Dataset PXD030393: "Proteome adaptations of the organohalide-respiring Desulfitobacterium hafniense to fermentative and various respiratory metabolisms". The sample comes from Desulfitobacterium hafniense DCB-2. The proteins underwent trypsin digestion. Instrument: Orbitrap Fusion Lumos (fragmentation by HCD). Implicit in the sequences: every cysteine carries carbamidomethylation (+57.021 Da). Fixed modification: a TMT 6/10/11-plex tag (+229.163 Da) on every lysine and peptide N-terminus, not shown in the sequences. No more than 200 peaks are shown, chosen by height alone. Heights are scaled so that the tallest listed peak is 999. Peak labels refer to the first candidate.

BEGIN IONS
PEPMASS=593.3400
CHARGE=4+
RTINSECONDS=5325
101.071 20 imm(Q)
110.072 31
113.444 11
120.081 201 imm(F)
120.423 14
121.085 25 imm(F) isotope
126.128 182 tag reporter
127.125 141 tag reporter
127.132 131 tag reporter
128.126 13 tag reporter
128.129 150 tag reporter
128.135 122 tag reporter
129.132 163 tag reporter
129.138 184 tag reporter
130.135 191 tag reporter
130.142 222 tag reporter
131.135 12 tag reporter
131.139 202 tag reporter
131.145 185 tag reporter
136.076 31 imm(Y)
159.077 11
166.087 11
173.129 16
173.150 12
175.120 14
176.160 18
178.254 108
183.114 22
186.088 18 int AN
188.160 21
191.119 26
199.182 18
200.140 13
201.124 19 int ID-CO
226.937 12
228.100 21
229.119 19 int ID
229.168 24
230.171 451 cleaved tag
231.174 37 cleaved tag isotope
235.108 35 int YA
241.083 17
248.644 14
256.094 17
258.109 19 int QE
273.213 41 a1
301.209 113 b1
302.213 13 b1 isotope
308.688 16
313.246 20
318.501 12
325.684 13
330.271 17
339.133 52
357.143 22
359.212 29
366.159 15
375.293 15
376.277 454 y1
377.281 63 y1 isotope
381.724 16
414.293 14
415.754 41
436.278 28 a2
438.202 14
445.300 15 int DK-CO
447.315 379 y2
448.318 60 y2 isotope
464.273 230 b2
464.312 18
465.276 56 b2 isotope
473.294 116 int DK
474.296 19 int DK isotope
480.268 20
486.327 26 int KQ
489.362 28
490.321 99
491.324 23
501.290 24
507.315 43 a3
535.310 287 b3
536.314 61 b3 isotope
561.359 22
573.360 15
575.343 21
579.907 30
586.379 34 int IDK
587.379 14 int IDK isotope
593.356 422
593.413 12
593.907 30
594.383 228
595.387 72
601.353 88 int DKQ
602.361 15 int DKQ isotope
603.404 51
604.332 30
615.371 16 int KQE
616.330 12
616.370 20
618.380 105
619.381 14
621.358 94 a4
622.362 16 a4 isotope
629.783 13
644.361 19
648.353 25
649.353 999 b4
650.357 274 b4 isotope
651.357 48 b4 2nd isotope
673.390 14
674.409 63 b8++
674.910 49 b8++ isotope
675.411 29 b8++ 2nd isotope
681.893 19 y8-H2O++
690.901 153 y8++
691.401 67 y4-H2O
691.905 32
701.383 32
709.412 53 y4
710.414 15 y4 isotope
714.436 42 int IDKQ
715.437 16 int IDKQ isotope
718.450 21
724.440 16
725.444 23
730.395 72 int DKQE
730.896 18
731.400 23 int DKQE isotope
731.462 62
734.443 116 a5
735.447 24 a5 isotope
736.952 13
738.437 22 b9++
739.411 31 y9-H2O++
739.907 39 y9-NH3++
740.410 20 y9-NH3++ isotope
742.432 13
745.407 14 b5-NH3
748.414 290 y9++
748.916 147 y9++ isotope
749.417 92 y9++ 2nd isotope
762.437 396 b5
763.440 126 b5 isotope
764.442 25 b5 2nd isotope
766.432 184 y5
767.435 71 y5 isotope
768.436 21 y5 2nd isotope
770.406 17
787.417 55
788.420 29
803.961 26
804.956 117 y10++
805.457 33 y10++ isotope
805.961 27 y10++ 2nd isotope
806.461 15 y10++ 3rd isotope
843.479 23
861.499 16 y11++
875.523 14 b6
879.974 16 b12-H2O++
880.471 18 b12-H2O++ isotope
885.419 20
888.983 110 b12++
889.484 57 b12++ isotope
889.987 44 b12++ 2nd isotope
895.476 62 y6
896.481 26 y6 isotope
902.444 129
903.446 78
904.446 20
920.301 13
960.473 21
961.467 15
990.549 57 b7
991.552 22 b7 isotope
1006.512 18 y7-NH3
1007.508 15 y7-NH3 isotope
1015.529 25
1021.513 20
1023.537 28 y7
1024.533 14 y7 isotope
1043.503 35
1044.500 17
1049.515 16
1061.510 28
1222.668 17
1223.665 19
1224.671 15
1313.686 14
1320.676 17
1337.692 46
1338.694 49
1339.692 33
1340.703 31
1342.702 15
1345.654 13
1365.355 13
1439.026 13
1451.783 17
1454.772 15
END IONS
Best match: AYANLIDKQEGDFAK
Estimated confidence: 99%
Other contenders: n/a
Modified residues: only the fixed ones | Calculated monoisotopic mass: 2369.3199 Da | Precursor mass error: +4.6 ppm | Intensity explained: 74% | Bonds covered: 14 of 14 | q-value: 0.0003 | Species: Desulfitobacterium hafniense